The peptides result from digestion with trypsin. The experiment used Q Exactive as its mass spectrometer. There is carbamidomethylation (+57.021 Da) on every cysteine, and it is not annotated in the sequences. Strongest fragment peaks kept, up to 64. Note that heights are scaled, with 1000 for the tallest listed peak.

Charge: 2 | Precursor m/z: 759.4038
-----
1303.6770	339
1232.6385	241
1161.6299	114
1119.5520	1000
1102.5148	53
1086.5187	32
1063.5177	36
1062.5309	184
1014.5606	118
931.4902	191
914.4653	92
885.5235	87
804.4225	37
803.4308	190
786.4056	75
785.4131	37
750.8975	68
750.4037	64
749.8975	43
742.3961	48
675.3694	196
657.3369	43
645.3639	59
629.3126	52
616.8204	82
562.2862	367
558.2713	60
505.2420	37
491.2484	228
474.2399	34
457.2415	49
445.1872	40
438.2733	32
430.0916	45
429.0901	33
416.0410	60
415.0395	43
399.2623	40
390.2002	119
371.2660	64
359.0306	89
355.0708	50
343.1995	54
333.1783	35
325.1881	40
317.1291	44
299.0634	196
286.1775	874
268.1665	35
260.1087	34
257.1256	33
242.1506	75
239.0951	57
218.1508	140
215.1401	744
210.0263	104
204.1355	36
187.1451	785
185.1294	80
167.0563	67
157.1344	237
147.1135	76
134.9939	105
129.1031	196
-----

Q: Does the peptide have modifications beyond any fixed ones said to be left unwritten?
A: Nope.

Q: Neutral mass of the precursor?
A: It comes to 1516.793 Da, via (m/z − 1.00728) × 2.

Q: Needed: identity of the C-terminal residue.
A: K, lysine.

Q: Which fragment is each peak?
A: y1 = 147.1135 | y2 = 218.1508 | y3 = 333.1783 | y4 = 390.2002 | y5 = 491.2484 | y6 = 562.2862 | y7 = 675.3694 | y8 = 803.4308 | y9 = 931.4902 | y10 = 1062.5309 | y11 = 1119.5520 | y12 = 1232.6385 | y12^2 = 616.8204 | y13 = 1303.6770 | b2 = 215.1401 | b3 = 286.1775 | b4 = 399.2623 | y1-18 = 129.1031 | y8-18 = 785.4131 | y8-17 = 786.4056 | y9-17 = 914.4653 | y9-18^2 = 457.2415 | b3-18 = 268.1665 | b5-18 = 438.2733 | a2 = 187.1451 | a4 = 371.2660 | prec-18^2 = 750.4037 | prec-17^2 = 750.8975 | internal-IA-28 = 157.1344 | internal-IA = 185.1294 | internal-QI = 242.1506 | internal-QQ = 257.1256 | internal-MQ = 260.1087 | internal-GMQ = 317.1291 | internal-IATG = 343.1995 | internal-GMQQ = 445.1872

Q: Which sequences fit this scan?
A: TIAIGMQQIATGDAK (confidence 99%)